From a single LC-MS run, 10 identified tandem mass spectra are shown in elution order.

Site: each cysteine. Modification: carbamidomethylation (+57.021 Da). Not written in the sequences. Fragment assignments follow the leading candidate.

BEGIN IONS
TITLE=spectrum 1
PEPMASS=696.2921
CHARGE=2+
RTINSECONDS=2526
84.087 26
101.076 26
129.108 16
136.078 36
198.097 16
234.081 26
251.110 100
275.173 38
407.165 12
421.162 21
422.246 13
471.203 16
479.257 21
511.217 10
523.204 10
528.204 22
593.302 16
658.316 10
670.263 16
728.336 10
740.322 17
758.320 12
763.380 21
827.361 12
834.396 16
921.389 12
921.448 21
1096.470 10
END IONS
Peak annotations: 275.17 -> y_3; 422.25 -> y_4; 479.26 -> y_5; 593.30 -> y_6; 827.36 -> y_8; 1096.47 -> y_11-NH3; 136.08 -> Y immonium
Match: DYQSASM(+15.99)NGFGAK
Match confidence: 90%
Precursor error: -9.1 ppm | Bond coverage: 5 of 12 | Observed mass: 1390.570 Da | Order not fixed by the main ion series: D1-A5, S6-M7, G11-K13

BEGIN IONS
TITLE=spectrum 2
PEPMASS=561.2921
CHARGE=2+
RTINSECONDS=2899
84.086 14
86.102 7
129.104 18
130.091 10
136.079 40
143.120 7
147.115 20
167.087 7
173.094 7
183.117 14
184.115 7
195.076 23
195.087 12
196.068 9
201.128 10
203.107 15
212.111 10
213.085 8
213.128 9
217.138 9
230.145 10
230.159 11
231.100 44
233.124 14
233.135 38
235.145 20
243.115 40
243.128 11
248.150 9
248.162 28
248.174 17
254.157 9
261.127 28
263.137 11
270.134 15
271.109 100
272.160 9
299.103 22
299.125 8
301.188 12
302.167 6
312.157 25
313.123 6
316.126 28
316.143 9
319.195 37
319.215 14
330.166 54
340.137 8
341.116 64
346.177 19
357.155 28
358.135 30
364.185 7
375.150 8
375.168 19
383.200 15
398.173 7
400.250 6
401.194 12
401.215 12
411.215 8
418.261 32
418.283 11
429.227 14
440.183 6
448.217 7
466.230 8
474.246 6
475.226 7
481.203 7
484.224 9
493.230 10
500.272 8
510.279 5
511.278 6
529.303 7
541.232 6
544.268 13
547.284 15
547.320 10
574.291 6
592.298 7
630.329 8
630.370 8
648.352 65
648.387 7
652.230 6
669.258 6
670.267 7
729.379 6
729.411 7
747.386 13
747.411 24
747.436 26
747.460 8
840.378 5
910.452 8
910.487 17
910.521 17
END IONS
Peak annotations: 147.12 -> y_1; 248.16 -> y_2; 319.20 -> y_3; 418.26 -> y_4; 648.35 -> y_6; 747.44 -> y_7; 910.49 -> y_8; 375.17 -> b_3; 129.10 -> y_1-H2O; 230.15 -> y_2-H2O; 301.19 -> y_3-H2O; 302.17 -> y_3-NH3; 400.25 -> y_4-H2O; 529.30 -> y_5-H2O; 729.41 -> y_7-H2O; 195.08 -> b_2-NH3; 357.16 -> b_3-H2O; 358.14 -> b_3-NH3; 272.16 -> int VAT; 312.16 -> int VTE-H2O; 330.17 -> int VTE; 346.18 -> int YVT-H2O; 364.19 -> int YVT; 493.23 -> int YVTE
Match: NPYVTEVATK
Match confidence: 99%
Precursor error: -6.1 ppm | Bond coverage: 7 of 9 | Observed mass: 1120.570 Da | Order not fixed by the main ion series: N1-P2, T5-E6

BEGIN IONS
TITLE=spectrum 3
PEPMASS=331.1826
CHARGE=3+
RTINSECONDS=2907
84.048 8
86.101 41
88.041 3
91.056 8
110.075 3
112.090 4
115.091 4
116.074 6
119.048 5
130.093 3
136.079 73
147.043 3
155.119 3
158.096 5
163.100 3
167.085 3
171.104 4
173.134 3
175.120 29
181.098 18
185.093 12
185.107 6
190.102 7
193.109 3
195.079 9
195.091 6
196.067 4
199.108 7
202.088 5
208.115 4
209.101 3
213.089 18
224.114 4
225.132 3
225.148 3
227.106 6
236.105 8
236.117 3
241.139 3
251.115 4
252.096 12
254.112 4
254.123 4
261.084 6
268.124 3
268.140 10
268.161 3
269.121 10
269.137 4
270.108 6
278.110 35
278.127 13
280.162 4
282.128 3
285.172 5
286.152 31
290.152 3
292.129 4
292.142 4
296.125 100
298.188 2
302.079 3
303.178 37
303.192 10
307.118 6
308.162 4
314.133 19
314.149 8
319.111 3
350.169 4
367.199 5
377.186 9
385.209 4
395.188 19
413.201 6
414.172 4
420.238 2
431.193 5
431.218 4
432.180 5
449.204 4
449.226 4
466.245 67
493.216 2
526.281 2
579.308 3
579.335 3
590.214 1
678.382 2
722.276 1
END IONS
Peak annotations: 175.12 -> y_1; 303.18 -> y_2; 466.25 -> y_3; 579.34 -> y_4; 678.38 -> y_5; 213.09 -> b_2; 314.13 -> b_3; 413.20 -> b_4; 526.28 -> b_5; 286.15 -> y_2-NH3; 195.08 -> b_2-H2O; 296.13 -> b_3-H2O; 395.19 -> b_4-H2O; 185.09 -> a_2; 385.21 -> a_4; 181.10 -> int PT-H2O; 199.11 -> int PT; 292.13 -> int YQ; 136.08 -> Y immonium
Match: DPTVIYQR
Match confidence: 99%
Precursor error: +12.6 ppm | Bond coverage: 6 of 7 | Observed mass: 990.526 Da | Order not fixed by the main ion series: D1-P2

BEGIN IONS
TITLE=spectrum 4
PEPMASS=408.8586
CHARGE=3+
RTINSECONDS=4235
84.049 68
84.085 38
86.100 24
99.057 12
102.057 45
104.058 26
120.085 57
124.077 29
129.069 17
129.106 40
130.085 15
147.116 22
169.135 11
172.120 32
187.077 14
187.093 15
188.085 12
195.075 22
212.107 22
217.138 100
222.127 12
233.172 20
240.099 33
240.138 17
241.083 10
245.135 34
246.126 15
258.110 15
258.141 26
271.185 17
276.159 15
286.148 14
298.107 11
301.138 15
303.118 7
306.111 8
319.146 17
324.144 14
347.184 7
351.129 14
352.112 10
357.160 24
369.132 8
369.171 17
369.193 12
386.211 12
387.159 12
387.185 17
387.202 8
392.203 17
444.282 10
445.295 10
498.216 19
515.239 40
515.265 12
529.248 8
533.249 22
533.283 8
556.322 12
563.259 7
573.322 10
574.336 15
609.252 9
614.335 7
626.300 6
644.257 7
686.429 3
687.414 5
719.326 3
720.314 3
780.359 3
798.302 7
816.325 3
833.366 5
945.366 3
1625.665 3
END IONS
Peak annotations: 147.12 -> y_1; 276.16 -> y_2; 533.25 -> y_4; 719.33 -> y_6; 833.37 -> y_7; 245.14 -> b_2; 392.20 -> b_3; 563.26 -> b_5; 130.09 -> y_1-NH3; 258.14 -> y_2-H2O; 386.21 -> y_3-H2O; 387.19 -> y_3-NH3; 515.24 -> y_4-H2O; 816.33 -> y_7-NH3; 217.14 -> a_2; 86.10 -> L/I immonium; 102.06 -> E immonium
Match: MLFNGEEQEK
Match confidence: 99%
Precursor error: +3.9 ppm | Bond coverage: 7 of 9 | Observed mass: 1223.554 Da | Order not fixed by the main ion series: M1-L2, E7-Q8

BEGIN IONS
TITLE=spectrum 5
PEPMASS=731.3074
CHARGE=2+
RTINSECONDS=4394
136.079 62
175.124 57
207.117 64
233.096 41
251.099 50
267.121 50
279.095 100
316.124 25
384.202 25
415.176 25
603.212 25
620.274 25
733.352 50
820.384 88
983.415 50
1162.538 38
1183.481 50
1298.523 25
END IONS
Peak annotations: 620.27 -> y_5; 733.35 -> y_6; 820.38 -> y_7; 279.10 -> b_2; 251.10 -> a_2
Match: YDEAYSLNSEDR
Match confidence: 90%
Precursor error: -3.6 ppm | Bond coverage: 4 of 11 | Observed mass: 1460.600 Da | Order not fixed by the main ion series: Y1-D2, E3-Y5, N8-R12

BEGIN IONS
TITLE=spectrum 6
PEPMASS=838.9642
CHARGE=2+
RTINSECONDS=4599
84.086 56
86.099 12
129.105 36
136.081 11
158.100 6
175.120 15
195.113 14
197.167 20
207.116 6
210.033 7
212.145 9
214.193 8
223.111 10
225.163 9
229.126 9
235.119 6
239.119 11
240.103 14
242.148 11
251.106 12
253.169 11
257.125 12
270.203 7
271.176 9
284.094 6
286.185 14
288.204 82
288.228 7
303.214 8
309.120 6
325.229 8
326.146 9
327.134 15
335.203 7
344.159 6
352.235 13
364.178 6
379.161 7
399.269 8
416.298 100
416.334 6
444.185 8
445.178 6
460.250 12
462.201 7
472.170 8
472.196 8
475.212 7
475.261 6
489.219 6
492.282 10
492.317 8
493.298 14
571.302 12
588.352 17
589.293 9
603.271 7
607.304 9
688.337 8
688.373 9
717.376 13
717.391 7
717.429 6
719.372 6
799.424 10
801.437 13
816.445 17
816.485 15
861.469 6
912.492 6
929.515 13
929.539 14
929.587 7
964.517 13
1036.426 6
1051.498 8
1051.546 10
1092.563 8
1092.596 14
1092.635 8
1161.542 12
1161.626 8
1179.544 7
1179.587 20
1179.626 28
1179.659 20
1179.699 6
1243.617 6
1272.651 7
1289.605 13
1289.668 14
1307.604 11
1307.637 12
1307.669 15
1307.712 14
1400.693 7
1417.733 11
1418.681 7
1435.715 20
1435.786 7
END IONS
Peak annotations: 303.21 -> y_2; 416.30 -> y_3; 588.35 -> y_5; 717.39 -> y_6; 816.45 -> y_7; 929.54 -> y_8; 1092.60 -> y_9; 1179.63 -> y_10; 1307.71 -> y_11; 861.47 -> b_7; 286.19 -> y_2-NH3; 399.27 -> y_3-NH3; 799.42 -> y_7-NH3; 1161.63 -> y_10-H2O; 1289.67 -> y_11-H2O; 1417.73 -> y_12-H2O; 225.16 -> b_2-NH3; 352.24 -> b_3-H2O; 1243.62 -> b_11-H2O; 214.19 -> a_2; 326.15 -> int QQS-H2O; 344.16 -> int QQS; 379.16 -> int QSY; 86.10 -> L/I immonium
Match: KIQQSYLVEGDLRK
Match confidence: 99%
Precursor error: -7.1 ppm | Bond coverage: 9 of 13 | Protein's organism: Helicobacter pylori | Observed mass: 1675.914 Da | Order not fixed by the main ion series: K1-Q3, G10-D11, R13-K14

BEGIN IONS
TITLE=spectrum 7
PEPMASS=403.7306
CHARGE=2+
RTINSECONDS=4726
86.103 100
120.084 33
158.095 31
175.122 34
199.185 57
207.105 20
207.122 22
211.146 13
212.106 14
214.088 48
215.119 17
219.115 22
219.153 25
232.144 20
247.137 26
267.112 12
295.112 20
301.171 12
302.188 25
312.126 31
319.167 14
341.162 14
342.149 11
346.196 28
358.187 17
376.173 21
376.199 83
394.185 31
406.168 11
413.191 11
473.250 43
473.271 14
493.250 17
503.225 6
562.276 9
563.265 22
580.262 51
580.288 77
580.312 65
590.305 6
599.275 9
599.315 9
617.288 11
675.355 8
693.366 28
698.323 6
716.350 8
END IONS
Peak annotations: 175.12 -> y_1; 232.14 -> y_2; 493.25 -> y_4; 580.29 -> y_5; 693.37 -> y_6; 158.10 -> y_1-NH3; 215.12 -> y_2-NH3; 562.28 -> y_5-H2O; 563.27 -> y_5-NH3; 675.36 -> y_6-H2O; 199.19 -> a_2; 120.08 -> F immonium
Match: LISFNGR
Match confidence: 98%
Precursor error: +2.5 ppm | Bond coverage: 5 of 6 | Observed mass: 805.447 Da | Order not fixed by the main ion series: F4-N5

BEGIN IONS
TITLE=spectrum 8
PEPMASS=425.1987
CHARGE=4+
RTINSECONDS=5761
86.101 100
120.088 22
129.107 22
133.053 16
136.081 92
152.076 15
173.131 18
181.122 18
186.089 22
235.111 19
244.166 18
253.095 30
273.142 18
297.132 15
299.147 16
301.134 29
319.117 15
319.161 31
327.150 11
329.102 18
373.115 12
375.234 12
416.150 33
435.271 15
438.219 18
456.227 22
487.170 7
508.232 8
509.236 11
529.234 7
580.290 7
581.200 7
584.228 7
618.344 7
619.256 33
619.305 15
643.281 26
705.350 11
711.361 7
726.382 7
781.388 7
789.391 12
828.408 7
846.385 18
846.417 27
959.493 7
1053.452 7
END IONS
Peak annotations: 319.16 -> y_3; 456.23 -> y_4; 789.39 -> y_7; 846.42 -> y_8; 959.49 -> y_9; 235.11 -> b_2; 581.20 -> b_5; 828.41 -> y_8-H2O
Match: YAEGCASLGGIYHDGK
Match confidence: 90%
Precursor error: +8.3 ppm | Bond coverage: 7 of 15 | Protein's organism: Helicobacter pylori | Observed mass: 1696.766 Da | Order not fixed by the main ion series: Y1-A2, E3-C5, A6-S7, G10-Y12, D14-K16

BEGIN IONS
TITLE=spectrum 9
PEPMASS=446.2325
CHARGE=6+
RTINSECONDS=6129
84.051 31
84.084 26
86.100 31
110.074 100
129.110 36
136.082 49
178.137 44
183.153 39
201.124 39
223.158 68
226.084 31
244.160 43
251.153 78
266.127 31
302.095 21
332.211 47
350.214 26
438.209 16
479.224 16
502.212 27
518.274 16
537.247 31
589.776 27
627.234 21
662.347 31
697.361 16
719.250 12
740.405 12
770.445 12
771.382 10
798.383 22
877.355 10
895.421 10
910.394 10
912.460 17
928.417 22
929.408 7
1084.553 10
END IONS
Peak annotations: 697.36 -> y_6; 912.46 -> y_8; 1084.55 -> y_10; 251.15 -> b_2; 350.21 -> b_3; 589.78 -> b_10 2+; 895.42 -> y_8-NH3; 332.21 -> b_3-H2O; 223.16 -> a_2; 110.07 -> H immonium
Match: HLVEYGVHQDVTPIATNTDGQHLK
Match confidence: 90%
Precursor error: +5.9 ppm | Bond coverage: 6 of 23 | Protein's organism: Helicobacter pylori | Observed mass: 2671.351 Da | Order not fixed by the main ion series: H1-L2, E4-D10, V11-I14, A15-T16, N17-T18, D19-K24

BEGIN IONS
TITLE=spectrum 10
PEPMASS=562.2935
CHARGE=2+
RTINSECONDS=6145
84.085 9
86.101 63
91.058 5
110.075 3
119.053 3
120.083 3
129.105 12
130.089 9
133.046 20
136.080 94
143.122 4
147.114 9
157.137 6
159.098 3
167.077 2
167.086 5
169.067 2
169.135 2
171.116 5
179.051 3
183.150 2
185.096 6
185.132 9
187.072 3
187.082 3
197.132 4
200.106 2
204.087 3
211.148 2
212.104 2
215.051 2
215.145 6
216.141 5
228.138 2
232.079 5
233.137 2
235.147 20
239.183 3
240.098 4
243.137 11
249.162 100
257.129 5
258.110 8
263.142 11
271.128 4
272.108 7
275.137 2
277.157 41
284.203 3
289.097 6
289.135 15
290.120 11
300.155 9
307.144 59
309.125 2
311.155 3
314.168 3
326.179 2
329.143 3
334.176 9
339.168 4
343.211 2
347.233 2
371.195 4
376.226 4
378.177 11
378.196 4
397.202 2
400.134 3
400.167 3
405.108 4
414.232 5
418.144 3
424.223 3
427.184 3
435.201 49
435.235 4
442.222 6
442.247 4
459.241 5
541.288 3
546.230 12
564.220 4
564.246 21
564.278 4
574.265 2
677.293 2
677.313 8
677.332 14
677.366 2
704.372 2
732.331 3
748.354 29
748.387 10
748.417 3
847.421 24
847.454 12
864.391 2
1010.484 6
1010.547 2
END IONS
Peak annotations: 147.11 -> y_1; 307.14 -> y_2; 378.18 -> y_3; 435.20 -> y_4; 564.25 -> y_5; 677.33 -> y_6; 339.17 -> y_6 2+; 748.35 -> y_7; 847.42 -> y_8; 424.22 -> y_8 2+; 1010.48 -> y_9; 277.16 -> b_2; 376.23 -> b_3; 289.14 -> y_2-H2O; 290.12 -> y_2-NH3; 546.23 -> y_5-H2O; 249.16 -> a_2; 187.07 -> int EG; 235.15 -> int YV-CO; 240.10 -> int EGA-H2O; 258.11 -> int EGA; 263.14 -> int YV; 289.10 -> int GAC; 300.16 -> int LEG; 334.18 -> int YVA; 371.20 -> int ALEG
Match: IYVALEGACK
Match confidence: 99%
Precursor error: -1.7 ppm | Bond coverage: 9 of 9 | Observed mass: 1122.572 Da | Order not fixed by the main ion series: none

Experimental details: The study profiles the whole proteomes of 7 Helicobacter pylori strains by LC-MS/MS. It searches the data against a non-redundant tryptic peptide database built from 52 sequenced H. pylori genomes, so that strains without a sequenced genome can also be analysed. Strains are clustered by proteome profile and compared with genome-based clustering, and phosphorylation sites are identified. Recorded for this sample: organism: Helicobacter pylori. The proteins underwent trypsin digestion.